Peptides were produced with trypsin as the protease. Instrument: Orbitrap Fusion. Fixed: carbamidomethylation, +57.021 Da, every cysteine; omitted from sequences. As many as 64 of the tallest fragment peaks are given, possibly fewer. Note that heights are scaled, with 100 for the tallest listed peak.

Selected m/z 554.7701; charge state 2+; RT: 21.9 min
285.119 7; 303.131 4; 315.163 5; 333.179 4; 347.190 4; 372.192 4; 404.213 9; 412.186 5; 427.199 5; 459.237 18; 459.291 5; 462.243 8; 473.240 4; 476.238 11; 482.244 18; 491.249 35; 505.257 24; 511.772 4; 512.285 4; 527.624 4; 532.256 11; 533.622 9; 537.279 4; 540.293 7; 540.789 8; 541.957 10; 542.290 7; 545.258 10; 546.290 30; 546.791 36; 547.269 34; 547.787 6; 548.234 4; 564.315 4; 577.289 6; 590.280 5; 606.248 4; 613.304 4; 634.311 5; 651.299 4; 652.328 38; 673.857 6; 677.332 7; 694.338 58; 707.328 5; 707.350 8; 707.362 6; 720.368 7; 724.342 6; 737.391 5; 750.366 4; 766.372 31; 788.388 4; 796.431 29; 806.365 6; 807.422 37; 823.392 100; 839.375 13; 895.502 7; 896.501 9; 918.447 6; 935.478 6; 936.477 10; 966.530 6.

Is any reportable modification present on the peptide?
None to report.

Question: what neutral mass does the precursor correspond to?
That works out to 1107.526 Da: (m/z − 1.00728) × 2.

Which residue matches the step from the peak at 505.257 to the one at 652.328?
The spacing of 147.071 matches phenylalanine (F), whose residue mass is 147.068.

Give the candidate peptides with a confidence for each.
GDIGNFTADAK (90%)

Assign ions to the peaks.
y3-H2O+ 315.163; y3+ 333.179; y4+ 404.213; y5+ 505.257; y6-H2O+ 634.311; y6+ 652.328; y7+ 766.372; y8-NH3+ 806.365; y8+ 823.392; y9+ 936.477

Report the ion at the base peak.
That peak, m/z 823.392, is y8+: the last 8 residues (GNFTADAK), charge 1+.